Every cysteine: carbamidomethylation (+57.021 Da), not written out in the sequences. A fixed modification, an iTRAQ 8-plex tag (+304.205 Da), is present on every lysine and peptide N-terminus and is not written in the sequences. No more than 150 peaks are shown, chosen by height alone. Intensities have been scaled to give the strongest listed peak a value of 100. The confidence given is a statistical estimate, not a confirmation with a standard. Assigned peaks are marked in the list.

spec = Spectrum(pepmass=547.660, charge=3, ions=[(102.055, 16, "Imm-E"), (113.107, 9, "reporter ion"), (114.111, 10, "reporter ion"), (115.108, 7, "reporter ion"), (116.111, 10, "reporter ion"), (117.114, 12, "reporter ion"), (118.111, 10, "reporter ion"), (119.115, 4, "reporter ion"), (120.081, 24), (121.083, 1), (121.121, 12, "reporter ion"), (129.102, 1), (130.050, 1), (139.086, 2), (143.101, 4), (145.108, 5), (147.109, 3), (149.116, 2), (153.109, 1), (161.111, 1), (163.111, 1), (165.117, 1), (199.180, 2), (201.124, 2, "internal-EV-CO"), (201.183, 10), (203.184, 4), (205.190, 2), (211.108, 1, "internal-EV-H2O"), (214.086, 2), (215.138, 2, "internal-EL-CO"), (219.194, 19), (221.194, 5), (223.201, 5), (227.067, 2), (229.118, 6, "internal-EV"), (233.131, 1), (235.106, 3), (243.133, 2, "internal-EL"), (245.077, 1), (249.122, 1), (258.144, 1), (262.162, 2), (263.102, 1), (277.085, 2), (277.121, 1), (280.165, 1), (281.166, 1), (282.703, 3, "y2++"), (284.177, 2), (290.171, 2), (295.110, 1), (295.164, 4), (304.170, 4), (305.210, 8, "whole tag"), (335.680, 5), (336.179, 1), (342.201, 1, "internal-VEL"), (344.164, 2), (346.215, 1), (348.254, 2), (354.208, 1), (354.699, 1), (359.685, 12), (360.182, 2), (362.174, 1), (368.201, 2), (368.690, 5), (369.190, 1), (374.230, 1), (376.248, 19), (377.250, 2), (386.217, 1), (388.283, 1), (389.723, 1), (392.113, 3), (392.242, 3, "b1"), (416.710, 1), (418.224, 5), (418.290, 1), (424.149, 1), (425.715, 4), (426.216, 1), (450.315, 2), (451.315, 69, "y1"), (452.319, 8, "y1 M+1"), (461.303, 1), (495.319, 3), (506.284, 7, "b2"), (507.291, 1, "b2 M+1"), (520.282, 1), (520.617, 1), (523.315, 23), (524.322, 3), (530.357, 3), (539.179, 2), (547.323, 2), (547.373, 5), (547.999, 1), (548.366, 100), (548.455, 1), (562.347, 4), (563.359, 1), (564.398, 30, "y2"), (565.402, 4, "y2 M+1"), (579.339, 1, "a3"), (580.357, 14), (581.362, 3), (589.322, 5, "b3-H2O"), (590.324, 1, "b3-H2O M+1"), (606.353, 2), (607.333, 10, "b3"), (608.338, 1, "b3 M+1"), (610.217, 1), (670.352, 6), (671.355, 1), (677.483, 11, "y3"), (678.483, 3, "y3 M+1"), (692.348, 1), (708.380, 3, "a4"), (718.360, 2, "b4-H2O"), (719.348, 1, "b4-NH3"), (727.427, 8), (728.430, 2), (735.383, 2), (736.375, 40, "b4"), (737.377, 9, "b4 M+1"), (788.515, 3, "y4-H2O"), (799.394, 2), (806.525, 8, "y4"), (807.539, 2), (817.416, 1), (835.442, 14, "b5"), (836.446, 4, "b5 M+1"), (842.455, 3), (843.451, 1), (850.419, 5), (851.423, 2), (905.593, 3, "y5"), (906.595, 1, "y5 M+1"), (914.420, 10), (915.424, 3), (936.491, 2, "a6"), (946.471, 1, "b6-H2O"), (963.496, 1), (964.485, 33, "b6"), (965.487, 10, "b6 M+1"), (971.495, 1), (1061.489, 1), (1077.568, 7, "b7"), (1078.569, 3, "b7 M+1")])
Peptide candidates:
#1 SNTEVELLK [almost certain]
Modified residues: only the fixed ones
Calculated monoisotopic mass: 1639.9606 Da
Explained intensity: 49%
Bond coverage: 8 of 8
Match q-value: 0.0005
Neutral mass: 1639.958 Da
Order taken from the database: none

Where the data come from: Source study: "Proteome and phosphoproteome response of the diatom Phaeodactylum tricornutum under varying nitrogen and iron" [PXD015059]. Sample organism: Phaeodactylum tricornutum. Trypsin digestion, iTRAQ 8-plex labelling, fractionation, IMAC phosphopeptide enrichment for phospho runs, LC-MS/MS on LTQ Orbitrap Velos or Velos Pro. Sample conditions: material: cells. The digestion used trypsin. Recorded on LTQ Orbitrap Velos.